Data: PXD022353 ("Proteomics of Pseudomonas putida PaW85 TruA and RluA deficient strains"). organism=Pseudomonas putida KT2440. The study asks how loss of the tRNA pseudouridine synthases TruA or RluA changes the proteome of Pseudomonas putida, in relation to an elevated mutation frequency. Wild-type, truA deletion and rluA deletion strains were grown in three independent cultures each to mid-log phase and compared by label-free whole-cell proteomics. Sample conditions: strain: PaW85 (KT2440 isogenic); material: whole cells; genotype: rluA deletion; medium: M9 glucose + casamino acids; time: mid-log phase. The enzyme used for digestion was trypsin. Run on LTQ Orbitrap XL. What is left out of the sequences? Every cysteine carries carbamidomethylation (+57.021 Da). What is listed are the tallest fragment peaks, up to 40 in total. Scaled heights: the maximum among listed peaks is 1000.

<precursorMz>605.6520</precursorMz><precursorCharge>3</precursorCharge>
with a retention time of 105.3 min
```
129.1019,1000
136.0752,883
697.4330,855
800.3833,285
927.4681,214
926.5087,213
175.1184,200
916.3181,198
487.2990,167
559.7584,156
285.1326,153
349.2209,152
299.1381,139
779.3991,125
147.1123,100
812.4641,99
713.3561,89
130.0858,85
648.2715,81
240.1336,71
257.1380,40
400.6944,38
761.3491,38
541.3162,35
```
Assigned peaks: y1 175.1184; b2-H2O 240.1336; y6^2+ 349.2209; y4 487.2990; b10^2+ 559.7584; b6 648.2715; y6 697.4330; b7 761.3491; y14^2+ 779.3991; y7 812.4641; y8 926.5087
Ranked matches:
* KESGMDLKNDPLALQR (confidence 0.99)
Modified residues: none; Elemental formula: C76H131N23O26S; Calculated monoisotopic mass: 1813.9356 Da; Error: -0.8 ppm; Share of listed intensity explained: 40%; Organism: Pseudomonas putida